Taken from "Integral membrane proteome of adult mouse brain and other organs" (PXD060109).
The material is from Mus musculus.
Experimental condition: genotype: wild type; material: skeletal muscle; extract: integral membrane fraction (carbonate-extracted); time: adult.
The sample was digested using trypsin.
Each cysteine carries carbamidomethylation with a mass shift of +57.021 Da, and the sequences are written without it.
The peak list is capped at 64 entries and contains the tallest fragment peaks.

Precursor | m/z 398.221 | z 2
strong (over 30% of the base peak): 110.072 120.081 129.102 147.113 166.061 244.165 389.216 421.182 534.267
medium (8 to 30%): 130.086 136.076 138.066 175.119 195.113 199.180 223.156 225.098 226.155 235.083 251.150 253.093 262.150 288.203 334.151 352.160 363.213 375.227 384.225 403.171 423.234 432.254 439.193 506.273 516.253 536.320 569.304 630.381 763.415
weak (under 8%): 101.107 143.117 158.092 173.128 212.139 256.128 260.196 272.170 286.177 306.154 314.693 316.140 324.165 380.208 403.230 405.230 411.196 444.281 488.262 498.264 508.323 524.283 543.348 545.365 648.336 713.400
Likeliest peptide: (+27.99)-HSVSLPK
Certainty: 90%
Competing matches: none
Chemical formula: C35H58N10O11
Theoretical neutral mass: 794.4287 Da
Share of listed intensity explained: 60%
Bond coverage: 6 of 6
Protein match: MICOS complex subunit Mic27 (Apool, Q78IK4)
Neutral mass: 794.427 Da
Annotated peaks: imm. K at 101.11, imm. H at 110.07, y1-H2O at 129.10, y1-NH3 at 130.09, a1 at 138.07, y1 at 147.11, b1 at 166.06, a2 at 225.10, y2-H2O at 226.16, b2-H2O at 235.08, y2 at 244.17, b2 at 253.09, a3 at 324.17, b3-H2O at 334.15, b3 at 352.16, precursor-H2O^2 at 389.22, a4 at 411.20, b4-H2O at 421.18, b4 at 439.19, y4 at 444.28, b5-H2O at 534.27, y5 at 543.35, y6 at 630.38